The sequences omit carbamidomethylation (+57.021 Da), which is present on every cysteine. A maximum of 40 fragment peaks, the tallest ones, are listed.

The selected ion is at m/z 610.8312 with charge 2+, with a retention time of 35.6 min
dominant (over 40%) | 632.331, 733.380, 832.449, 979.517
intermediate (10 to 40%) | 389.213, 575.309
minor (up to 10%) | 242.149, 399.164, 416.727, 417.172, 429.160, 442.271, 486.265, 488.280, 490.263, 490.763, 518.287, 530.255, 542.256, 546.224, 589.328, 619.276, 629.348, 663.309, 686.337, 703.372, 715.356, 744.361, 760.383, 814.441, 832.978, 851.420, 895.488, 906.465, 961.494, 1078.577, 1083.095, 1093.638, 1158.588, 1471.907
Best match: [Carbamyl]-VVFVTGGGSGIGK, good, 85% or another sequence or form, speculative, 15%
Mods: carbamylation on the N-terminus
Formula: C54H89N15O17
Calculated monoisotopic mass: 1219.6561 Da
Bonds covered: 8 of 12
Source protein: NAD(P)-binding protein (PDIGIT_LOCUS2719, A0A9W4XR56)
Location: 42-54
Species: Periconia digitata
Precursor neutral mass: 1219.648 Da
Order not shown by the fragments: S9-K13
Fragment ions:
518.287	y_6
575.309	y_7
632.331	y_8
733.380	y_9
832.449	y_10
416.727	y_10^2
979.517	y_11
490.263	y_11^2
1078.577	y_12
242.149	b_2
389.213	b_3
488.280	b_4
589.328	b_5
703.372	b_7
760.383	b_8
715.356	y_9-H2O
814.441	y_10-H2O
961.494	y_11-H2O

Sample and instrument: The sample originates from Periconia digitata. Recorded for this sample: strain: Y3 (CNCM I-4278); material: mycelium. Peptides were produced with trypsin as the protease. Acquisition instrument: timsTOF Pro.